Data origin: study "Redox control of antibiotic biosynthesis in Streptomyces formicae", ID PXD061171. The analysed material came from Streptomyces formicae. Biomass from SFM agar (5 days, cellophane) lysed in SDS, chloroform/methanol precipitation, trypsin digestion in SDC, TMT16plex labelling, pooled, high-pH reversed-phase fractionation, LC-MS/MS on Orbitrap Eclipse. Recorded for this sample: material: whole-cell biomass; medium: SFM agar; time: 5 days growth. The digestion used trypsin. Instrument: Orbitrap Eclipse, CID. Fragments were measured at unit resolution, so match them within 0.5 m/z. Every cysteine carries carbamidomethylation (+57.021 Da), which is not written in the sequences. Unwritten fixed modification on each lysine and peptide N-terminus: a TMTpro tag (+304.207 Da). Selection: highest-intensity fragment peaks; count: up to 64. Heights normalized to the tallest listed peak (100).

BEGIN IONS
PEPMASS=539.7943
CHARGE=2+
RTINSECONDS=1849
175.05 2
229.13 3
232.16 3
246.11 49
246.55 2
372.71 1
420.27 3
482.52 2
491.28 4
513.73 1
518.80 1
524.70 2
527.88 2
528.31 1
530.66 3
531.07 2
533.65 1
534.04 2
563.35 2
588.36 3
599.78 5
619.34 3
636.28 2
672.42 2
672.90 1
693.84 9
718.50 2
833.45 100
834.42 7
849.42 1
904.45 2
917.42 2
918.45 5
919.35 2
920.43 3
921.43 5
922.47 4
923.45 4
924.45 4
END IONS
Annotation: y2-NH3 at 229.13, y2 at 246.11, b2 at 491.28, y5 at 588.36, b3 at 619.34, b4 at 718.50, b5 at 833.45, b5 isotope at 834.42, b6 at 904.45
Proposed peptide: GEQVDAR
ID confidence: 99%
Calculated monoisotopic mass: 1077.5739 Da | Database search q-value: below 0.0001 | Measured neutral mass: 1077.574 Da